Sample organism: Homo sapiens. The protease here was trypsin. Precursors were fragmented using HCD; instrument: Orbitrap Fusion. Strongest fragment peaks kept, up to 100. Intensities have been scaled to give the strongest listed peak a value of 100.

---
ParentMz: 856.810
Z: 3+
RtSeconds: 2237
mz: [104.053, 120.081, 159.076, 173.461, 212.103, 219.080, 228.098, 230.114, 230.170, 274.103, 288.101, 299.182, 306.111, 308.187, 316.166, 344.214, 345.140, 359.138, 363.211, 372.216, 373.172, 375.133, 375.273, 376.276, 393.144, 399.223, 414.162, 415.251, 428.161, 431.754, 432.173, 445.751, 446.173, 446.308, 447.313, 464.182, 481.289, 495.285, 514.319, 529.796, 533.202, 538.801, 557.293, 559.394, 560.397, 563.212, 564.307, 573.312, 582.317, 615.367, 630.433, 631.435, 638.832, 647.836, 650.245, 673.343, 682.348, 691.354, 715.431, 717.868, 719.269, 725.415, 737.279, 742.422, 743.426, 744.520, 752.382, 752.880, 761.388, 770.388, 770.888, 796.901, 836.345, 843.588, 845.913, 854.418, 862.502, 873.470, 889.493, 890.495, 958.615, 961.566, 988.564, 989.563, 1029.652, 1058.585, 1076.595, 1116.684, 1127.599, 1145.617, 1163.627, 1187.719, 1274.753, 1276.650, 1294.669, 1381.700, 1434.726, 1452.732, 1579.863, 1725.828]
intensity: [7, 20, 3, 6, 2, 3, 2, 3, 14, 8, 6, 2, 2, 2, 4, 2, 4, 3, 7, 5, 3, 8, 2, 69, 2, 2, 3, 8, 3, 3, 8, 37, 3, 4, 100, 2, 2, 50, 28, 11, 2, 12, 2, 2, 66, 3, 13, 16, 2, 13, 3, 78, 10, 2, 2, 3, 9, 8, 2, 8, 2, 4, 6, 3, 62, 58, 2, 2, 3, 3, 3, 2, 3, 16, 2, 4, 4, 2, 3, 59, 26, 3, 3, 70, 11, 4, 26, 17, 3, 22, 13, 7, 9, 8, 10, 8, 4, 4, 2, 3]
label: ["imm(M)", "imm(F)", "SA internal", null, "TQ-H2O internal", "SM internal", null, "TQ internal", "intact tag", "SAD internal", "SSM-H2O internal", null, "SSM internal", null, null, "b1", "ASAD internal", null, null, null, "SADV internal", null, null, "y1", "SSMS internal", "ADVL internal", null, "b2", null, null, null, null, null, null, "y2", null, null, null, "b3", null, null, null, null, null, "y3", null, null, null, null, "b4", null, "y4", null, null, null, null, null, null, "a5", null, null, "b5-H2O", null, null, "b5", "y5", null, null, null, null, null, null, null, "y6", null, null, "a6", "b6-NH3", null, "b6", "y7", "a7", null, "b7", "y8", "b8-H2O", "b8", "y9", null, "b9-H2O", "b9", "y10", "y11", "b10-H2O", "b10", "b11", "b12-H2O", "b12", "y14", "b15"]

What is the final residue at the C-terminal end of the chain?
That is lysine (K).

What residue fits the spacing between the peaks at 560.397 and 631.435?
The observed gap, 71.038, agrees with the residue mass of alanine (A), 71.037.

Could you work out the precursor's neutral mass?
2567.408 Da, which is the difference m/z − 1.00728 multiplied by 3.

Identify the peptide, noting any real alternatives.
[TMT6plex]-NAVTQFVSSMSASADVLALAK[TMT6plex]
Assignment confidence: 99%
Next best: none in contention

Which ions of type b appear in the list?
b1, b2, b3, b4, b5, b6, b7, b8, b9, b10, b11, b12 and b15.